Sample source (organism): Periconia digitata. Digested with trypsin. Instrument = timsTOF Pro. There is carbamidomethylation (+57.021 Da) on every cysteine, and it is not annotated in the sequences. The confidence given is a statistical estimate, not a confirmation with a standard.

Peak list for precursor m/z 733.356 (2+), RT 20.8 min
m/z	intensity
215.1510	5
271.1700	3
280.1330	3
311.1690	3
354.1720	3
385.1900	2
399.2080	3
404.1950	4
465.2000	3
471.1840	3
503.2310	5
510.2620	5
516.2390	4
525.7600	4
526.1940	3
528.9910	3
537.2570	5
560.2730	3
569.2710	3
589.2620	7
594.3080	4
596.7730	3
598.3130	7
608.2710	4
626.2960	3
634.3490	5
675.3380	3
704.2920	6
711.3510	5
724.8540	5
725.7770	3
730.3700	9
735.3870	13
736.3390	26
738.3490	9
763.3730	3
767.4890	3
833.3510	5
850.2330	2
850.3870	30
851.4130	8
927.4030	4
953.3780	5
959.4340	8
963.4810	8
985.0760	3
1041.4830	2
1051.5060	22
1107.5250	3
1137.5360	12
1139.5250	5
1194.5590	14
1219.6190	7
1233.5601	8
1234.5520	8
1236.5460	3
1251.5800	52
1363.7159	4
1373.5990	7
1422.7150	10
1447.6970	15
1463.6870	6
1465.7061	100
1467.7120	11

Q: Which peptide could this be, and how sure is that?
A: TLGGSSINPEEAYK (firm)

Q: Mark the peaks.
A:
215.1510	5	?
271.1700	3	?
280.1330	3	?
311.1690	3	b(4)-H2O
354.1720	3	?
385.1900	2	?
399.2080	3	?
404.1950	4	?
465.2000	3	?
471.1840	3	?
503.2310	5	?
510.2620	5	y(4)
516.2390	4	?
525.7600	4	y(9)^2
526.1940	3	?
528.9910	3	?
537.2570	5	?
560.2730	3	y(10)-H2O^2
569.2710	3	y(10)^2
589.2620	7	y(11)-NH3^2
594.3080	4	?
596.7730	3	?
598.3130	7	b(7)-H2O
608.2710	4	?
626.2960	3	y(12)^2
634.3490	5	?
675.3380	3	?
704.2920	6	?
711.3510	5	?
724.8540	5	precursor-NH3^2
725.7770	3	?
730.3700	9	b(8)
735.3870	13	?
736.3390	26	y(6)
738.3490	9	?
763.3730	3	?
767.4890	3	?
833.3510	5	y(7)-NH3
850.2330	2	?
850.3870	30	y(7)
851.4130	8	?
927.4030	4	?
953.3780	5	?
959.4340	8	?
963.4810	8	y(8)
985.0760	3	?
1041.4830	2	?
1051.5060	22	?
1107.5250	3	?
1137.5360	12	y(10)
1139.5250	5	b(12)-NH3
1194.5590	14	y(11)
1219.6190	7	?
1233.5601	8	y(12)-H2O
1234.5520	8	y(12)-NH3
1236.5460	3	?
1251.5800	52	y(12)
1363.7159	4	?
1373.5990	7	?
1422.7150	10	?
1447.6970	15	?
1463.6870	6	?
1465.7061	100	precursor
1467.7120	11	?

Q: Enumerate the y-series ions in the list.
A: y4, y6, y7, y8, y9, y10, y11 and y12.

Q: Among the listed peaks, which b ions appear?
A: b8.